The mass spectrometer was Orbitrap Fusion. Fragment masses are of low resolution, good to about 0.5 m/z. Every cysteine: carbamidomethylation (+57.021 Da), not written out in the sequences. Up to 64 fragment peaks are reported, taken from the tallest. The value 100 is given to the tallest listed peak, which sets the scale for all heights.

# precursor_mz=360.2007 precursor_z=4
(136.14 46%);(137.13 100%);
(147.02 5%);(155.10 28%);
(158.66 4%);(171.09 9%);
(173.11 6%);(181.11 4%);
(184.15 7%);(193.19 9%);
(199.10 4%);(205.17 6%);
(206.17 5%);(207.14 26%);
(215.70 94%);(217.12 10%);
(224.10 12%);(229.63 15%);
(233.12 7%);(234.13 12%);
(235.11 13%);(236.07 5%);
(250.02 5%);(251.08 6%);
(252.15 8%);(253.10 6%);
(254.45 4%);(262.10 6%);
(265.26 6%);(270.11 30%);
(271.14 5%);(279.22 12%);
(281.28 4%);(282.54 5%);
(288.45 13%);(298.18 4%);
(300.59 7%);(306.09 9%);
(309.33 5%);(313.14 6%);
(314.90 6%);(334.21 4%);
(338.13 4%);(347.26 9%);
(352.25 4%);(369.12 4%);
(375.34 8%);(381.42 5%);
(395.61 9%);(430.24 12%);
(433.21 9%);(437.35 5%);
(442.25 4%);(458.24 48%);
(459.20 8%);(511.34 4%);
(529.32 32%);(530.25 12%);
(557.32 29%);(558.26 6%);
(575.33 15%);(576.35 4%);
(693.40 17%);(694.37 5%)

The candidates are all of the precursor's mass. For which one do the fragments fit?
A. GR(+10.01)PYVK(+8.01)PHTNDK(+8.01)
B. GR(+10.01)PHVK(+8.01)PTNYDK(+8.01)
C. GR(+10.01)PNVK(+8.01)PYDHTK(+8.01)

Best fit: B

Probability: 99%
Peak assignments:
- 155.10: y(1)
- 270.11: y(2)
- 433.21: y(3)
- 217.12: y(3)++
- 224.10: b(2)
- 458.24: b(4)
- 229.63: b(4)++
- 557.32: b(5)
- 279.22: b(5)++
- 693.40: b(6)
- 347.26: b(6)++
- 395.61: b(7)++
- 137.13: y(1)-H2O
- 252.15: y(2)-H2O
- 207.14: b(2)-NH3
- 430.24: a(4)
- 529.32: a(5) or y(4)-H2O
- 136.14: imm. Y
- 459.20: b(4) iso1
- 558.26: b(5) iso1
- 694.37: b(6) iso1